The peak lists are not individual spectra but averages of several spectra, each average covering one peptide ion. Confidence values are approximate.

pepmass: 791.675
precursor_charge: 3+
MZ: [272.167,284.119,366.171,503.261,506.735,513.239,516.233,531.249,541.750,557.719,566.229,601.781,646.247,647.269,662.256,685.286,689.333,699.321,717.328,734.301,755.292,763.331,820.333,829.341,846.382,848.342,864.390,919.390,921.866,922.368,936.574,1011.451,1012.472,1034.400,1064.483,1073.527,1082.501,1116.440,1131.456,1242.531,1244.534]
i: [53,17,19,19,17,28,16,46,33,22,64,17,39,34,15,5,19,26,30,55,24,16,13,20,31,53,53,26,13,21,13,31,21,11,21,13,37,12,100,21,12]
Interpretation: TMGAGLWFFAC[Carbamidomethyl]PDANSMEDPR - 99%
Modifications: carbamidomethylation on C11
Elemental formula: C103H149N27O32S3
Calculated monoisotopic mass: 2372.0024 Da
Intensity explained: 82%
Bond coverage: 13 of 20
Fragment matches:
1131.46,y10
566.23,y10++
734.30,y6
272.17,y2
864.39,b8
848.34,y7
531.25,b6
646.25,y11++
1082.50,b10
647.27,y5
846.38,b8-H2O
1011.45,b9
717.33,b7
513.24,b6-H2O
699.32,b7-H2O
919.39,y8
755.29,y13++
557.72,y10-NH3++
1064.48,b10-H2O
1242.53,b11
922.37,y15++ M+1
503.26,a6
366.17,internal-FFA
689.33,a7
284.12,internal-PDA
516.23,y4
921.87,y15++
1034.40,y9

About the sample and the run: Sample source (organism): Zea mays. Fragmentation was done with CID.